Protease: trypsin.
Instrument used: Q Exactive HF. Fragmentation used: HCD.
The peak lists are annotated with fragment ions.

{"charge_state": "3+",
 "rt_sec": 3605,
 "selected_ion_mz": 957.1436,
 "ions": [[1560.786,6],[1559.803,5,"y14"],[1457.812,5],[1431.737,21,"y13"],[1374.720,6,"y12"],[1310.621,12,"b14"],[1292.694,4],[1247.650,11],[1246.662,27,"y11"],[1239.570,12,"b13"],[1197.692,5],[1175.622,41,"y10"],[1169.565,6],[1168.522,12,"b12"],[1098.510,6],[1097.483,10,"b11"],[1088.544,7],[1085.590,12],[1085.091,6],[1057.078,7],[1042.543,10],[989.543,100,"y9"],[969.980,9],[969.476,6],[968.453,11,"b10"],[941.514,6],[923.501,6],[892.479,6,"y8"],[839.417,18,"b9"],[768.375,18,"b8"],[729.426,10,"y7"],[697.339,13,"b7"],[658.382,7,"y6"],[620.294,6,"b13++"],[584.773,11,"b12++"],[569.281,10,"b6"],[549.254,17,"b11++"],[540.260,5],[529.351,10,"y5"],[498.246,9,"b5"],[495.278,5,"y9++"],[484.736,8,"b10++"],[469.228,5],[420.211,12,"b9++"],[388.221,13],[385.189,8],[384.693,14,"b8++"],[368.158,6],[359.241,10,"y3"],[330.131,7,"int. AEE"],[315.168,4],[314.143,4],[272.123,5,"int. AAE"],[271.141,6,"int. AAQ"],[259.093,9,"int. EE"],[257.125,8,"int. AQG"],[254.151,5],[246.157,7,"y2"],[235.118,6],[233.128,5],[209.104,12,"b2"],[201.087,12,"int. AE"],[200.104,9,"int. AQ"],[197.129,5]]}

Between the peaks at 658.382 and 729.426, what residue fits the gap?
Subtraction gives 71.044, which matches the residue mass of alanine (A) (71.037).

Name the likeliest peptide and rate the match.
HAFAAAQAAEEAAAQGQAWPYAEAVLAR (confidence 99%)

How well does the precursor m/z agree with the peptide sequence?
We calculate m/z 957.1387, so the error is +5.1 ppm.

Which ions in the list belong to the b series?
b2, b5, b6, b7, b8, b9, b10, b11, b12, b13 and b14.

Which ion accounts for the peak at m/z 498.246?
That's b5 at m/z 498.246, in other words the first 5 residues (HAFAA), charge 1+.